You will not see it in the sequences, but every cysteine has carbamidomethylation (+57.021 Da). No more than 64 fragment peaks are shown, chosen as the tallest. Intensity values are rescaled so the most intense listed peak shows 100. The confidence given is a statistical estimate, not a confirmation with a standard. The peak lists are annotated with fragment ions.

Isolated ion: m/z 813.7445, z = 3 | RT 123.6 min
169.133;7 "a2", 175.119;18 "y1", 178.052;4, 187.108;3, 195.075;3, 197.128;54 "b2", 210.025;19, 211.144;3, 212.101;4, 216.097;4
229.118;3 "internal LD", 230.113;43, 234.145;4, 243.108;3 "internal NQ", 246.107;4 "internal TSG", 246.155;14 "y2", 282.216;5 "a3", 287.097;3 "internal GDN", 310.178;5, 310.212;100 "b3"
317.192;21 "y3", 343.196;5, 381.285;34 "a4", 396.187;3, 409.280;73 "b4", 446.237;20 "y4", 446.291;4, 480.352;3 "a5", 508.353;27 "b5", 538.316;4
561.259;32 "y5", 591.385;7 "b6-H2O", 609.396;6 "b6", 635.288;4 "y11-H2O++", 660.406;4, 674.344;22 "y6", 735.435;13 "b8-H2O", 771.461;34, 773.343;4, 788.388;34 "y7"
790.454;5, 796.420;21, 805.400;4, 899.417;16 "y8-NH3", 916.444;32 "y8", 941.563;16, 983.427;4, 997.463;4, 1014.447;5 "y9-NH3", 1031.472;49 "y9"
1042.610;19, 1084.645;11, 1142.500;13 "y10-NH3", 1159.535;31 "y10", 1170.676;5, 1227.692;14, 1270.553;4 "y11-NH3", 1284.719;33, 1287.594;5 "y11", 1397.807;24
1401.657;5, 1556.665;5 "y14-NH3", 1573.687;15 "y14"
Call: (+26)-LGLVVTSGLGDNQQDQNLDEAAR, very likely, 90%
Calculated mass: 2438.2037 Da
Intensity explained: 68%
From protein: Protein 4.1 homolog (cora, Q9V8R9)
Taxon: Drosophila melanogaster
Order not fixed by the main ion series: L1-G2, S7-L9, G10-N12

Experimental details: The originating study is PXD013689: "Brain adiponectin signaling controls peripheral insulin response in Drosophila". Species sampled: Drosophila melanogaster. Recorded for this sample: material: whole larvae lysate; extract: anti-Myc immunoprecipitation. Proteins were subjected to digestion with trypsin. Tandem mass spectra were obtained on Q Exactive.